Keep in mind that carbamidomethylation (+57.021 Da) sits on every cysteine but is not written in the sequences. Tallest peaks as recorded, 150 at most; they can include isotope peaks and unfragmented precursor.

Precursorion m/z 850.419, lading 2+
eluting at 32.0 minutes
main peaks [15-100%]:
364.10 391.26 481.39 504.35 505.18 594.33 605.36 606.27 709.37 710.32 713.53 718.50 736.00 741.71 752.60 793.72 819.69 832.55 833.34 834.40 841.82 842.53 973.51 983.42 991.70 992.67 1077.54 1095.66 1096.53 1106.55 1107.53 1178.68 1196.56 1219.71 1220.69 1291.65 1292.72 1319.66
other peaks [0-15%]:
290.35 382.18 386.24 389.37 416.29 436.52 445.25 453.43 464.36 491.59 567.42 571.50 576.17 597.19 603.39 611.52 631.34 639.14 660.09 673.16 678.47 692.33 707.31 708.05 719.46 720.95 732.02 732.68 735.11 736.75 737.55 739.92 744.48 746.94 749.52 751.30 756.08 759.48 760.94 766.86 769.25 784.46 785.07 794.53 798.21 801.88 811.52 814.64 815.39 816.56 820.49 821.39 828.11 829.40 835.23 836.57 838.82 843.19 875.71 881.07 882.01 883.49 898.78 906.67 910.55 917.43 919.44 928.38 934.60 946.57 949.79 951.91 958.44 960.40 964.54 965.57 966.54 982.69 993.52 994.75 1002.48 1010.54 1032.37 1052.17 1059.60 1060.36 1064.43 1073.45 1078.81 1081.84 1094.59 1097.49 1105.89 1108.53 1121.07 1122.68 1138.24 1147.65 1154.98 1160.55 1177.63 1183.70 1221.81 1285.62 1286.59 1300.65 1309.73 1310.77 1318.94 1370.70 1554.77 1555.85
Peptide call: MSYVIDGDTLTLTDR
P(correct): 90%
Also possible: n/a
PTMs: none; Calculated monoisotopic mass: 1698.8135 Da; Explained intensity: 47%; Backbone bonds with an ion: 12 of 14; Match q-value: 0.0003; Neutral mass: 1698.823 Da; Stretches of unproven order: D8-T9, D14-R15
Peak labels:
y11 1219.71
precursor-H2O 2+ 841.82
y5 605.36
y10 1106.55
y11 13C 1220.69
y9 991.70
y10 13C 1107.53
y6 718.50
b10 1095.66
b11 1196.56
y13 2+ 741.71
y3 391.26
y4 504.35
b6 709.37
b10-H2O 1077.54
b3-H2O 364.10
y9 13C 992.67
b10 13C 1096.53
b11-H2O 1178.68
b5 594.33
b4 481.39
y5 13C 606.27
b12-H2O 1291.65
b12-H2O 13C 1292.72
b12 1309.73
b12 13C 1310.77
y12 2+ 660.09
y14 2+ 785.07
y8 934.60
b3 382.18
y6 13C 719.46
y2 290.35
y12-H2O 1300.65
y8-NH3 917.43
b9-H2O 964.54

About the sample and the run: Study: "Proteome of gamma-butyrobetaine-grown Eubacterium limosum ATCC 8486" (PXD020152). Origin (species): Eubacterium limosum. Experimental condition: strain: ATCC 8486; genome: CP019962.1; material: cells; treatment: gamma-butyrobetaine as growth substrate; dose: 50 mM; medium: defined anaerobic low salt medium. Protease: trypsin. Measured on Orbitrap Fusion. Expect fragment mass errors of up to 0.5 m/z.